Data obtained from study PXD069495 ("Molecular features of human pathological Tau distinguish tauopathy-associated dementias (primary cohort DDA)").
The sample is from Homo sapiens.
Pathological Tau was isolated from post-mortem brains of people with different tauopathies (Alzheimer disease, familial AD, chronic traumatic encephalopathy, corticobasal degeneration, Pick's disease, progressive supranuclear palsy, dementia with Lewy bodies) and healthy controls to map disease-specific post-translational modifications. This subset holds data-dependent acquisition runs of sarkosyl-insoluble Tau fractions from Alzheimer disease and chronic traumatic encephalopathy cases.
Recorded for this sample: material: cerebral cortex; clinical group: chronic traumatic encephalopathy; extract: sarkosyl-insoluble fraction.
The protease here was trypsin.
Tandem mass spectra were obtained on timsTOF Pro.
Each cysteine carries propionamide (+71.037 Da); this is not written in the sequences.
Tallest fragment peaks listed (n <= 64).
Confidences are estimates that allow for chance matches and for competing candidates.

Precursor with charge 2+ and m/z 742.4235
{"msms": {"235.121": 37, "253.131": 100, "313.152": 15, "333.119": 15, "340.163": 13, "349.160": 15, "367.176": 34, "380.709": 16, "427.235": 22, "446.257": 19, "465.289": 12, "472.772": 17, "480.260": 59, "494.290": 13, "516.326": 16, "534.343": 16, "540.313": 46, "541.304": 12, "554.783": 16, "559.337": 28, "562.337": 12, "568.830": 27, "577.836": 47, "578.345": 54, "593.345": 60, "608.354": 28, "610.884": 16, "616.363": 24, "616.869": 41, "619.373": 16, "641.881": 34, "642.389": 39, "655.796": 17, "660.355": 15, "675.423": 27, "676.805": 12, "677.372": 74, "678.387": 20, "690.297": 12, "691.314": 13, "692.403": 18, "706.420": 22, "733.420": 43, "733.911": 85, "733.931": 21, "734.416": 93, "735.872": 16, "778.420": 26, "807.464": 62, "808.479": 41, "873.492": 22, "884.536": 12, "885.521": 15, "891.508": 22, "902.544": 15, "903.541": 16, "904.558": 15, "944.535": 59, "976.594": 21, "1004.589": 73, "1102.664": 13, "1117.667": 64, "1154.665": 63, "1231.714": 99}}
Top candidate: SNKPIHTIILNPH [0.99]
Modifications: none; Elemental formula: C67H110N20O18; Precursor error: +1.2 ppm; Matched intensity: 73%; Cleavages seen: 10 of 12; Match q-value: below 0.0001; Observed mass: 1482.832 Da
Fragment assignments:
- y2-H2O, 235.121
- y2, 253.131
- b3-NH3, 313.152
- y3-H2O, 349.160
- y3, 367.176
- b7-H2O^2, 380.709
- b4, 427.235
- b8^2, 446.257
- y8^2, 472.772
- y4, 480.260
- b9-NH3^2, 494.290
- b5, 540.313
- b10^2, 559.337
- PIHTI internal, 562.337
- y10-H2O^2, 568.830
- y10^2, 577.836
- y5, 593.345
- b11^2, 616.363
- y11^2, 641.881
- b6-NH3, 660.355
- PIHTII internal, 675.423
- b6, 677.372
- y6, 706.420
- prec-H2O^2, 733.420
- prec-NH3^2, 733.911
- prec-NH3^2 isotope, 734.416
- b7, 778.420
- y7, 807.464
- b8-H2O, 873.492
- b8, 891.508
- y8, 944.535
- a9, 976.594
- b9, 1004.589
- b10, 1117.667
- y10, 1154.665
- b11, 1231.714